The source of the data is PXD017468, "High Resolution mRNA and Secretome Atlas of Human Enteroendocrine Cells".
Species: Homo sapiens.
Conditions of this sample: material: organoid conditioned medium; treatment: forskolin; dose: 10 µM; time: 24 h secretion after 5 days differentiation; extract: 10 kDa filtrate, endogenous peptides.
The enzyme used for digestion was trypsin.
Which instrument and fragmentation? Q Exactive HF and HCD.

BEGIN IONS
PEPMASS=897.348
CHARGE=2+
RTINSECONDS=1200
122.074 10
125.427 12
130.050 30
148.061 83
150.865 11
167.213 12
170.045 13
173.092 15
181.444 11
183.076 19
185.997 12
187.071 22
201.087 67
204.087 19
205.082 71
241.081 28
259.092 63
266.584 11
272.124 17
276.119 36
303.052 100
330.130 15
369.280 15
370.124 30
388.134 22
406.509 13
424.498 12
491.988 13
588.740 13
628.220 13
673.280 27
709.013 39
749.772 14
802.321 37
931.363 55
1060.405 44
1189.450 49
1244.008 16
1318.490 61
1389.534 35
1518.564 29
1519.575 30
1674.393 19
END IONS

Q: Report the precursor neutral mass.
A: Neutral mass = 2 × (m/z − 1.00728) = 1792.681 Da.

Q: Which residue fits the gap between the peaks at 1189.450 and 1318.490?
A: Gap of 129.040 observed, consistent with residue mass 129.043 for glutamate (E).

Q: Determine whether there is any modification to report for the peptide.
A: None.

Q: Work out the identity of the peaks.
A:
y1 148.06
y2 205.08
y3 276.12
b5 673.28
b6 802.32
b7 931.36
b8 1060.41
b9 1189.45
b10 1318.49
b11 1389.53
b12 1518.56
y1-18 130.05
y2-18 187.07
internal-EA-28 173.09
internal-EA-18 183.08
internal-EA 201.09
internal-EE-18 241.08
internal-EE 259.09
internal-AEA 272.12
internal-EEA 330.13
internal-EEE-18 370.12
internal-EEE 388.13
b12 13C 1519.58

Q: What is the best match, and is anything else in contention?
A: REEEEEEEEEAEAGE
Assignment confidence: secure

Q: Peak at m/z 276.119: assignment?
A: It is y3 at m/z 276.119: the last 3 residues (AGE), charge 1+.

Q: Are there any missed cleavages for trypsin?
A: The missed-cleavage count is 1, with no cut after R1.